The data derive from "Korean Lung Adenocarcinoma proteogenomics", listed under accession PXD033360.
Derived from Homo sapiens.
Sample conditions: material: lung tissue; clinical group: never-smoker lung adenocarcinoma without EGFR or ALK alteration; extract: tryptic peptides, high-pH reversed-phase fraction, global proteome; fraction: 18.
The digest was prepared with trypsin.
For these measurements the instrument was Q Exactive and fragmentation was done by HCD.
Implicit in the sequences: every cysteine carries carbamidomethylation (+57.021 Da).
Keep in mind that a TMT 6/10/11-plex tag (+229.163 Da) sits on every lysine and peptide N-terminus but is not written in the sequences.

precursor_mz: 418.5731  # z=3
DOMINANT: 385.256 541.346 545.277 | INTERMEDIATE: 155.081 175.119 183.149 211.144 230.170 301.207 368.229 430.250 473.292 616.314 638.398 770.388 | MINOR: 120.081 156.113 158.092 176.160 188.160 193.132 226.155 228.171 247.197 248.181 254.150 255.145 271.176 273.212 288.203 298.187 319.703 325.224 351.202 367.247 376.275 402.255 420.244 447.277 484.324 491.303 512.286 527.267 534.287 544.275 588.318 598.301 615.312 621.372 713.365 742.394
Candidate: AEDAPGVPLR
Estimated probability: 99%
Competing matches: -
Mods: only the fixed ones
Chemical formula: C52[13C]4H93N14[15N]O17
Theoretical neutral mass: 1252.6978 Da
Precursor mass error: -0.3 ppm
Explained intensity: 90%
Bonds covered: 9 of 9
Taxon: Homo sapiens
Neutral mass: 1252.697 Da
Peak assignments: internal PG = 155.081 | y1-NH3 = 158.092 | y1 = 175.119 | internal PL-CO = 183.149 | y3 2+ = 193.132 | internal PL = 211.144 | intact tag = 230.170 | internal PGV = 254.150 | y5 2+ = 271.176 | a1 = 273.212 | y2 = 288.203 | b1 = 301.207 | y6 2+ = 319.703 | internal PGVP = 351.202 | y3-H2O = 367.247 | y3-NH3 = 368.229 | y3 = 385.256 | a2 = 402.255 | b2 = 430.250 | y4 = 484.324 | b3-H2O = 527.267 | y5 = 541.346 | b3 = 545.277 | a4 = 588.318 | b4-H2O = 598.301 | b4 = 616.314 | y6-NH3 = 621.372 | y6 = 638.398 | b5 = 713.365 | a6 = 742.394 | b6 = 770.388